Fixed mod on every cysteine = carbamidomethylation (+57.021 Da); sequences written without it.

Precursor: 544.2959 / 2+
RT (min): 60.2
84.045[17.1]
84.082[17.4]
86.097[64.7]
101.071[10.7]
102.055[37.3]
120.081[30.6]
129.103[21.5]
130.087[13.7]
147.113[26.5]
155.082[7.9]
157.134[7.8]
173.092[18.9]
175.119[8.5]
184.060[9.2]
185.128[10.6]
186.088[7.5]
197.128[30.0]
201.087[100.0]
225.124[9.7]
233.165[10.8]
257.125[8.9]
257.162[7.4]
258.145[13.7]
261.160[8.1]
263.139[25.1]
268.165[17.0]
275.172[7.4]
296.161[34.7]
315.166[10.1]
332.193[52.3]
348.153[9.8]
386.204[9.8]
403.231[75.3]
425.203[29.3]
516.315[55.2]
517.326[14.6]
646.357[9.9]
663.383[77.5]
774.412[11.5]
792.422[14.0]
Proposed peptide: [Gln->pyro-Glu]-QLAEFLAGQK (0.99)
Mods: cyclisation to pyroglutamate on the N-terminus; Calculated monoisotopic mass: 1086.5710 Da; Precursor error: +5.8 ppm; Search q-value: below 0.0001; Neutral mass: 1086.577 Da
Peak assignments:
84.045	a1
84.082	imm(K-17)
86.097	imm(L/I)
101.071	imm(Q)
102.055	imm(E)
120.081	imm(F)
129.103	y1-18
130.087	y1-17
147.113	y1
157.134	int(LA-28)
173.092	int(AE-28)
185.128	int(LA)
186.088	int(GQ)
197.128	a2
201.087	int(AE)
225.124	b2
233.165	int(FL-28)
257.125	int(AGQ)
257.162	y2-18
258.145	y2-17
261.160	int(FL)
268.165	a3
275.172	y2
296.161	b3
315.166	y3-17
332.193	y3
348.153	int(AEF)
386.204	y4-17
403.231	y4
425.203	b4
516.315	y5
646.357	y6-17
663.383	y6
774.412	y7-18
792.422	y7

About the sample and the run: The material is from Streptomyces peucetius subsp. caesius. Proteins were subjected to digestion with trypsin. Fragmentation by HCD; spectra measured on Q Exactive HF.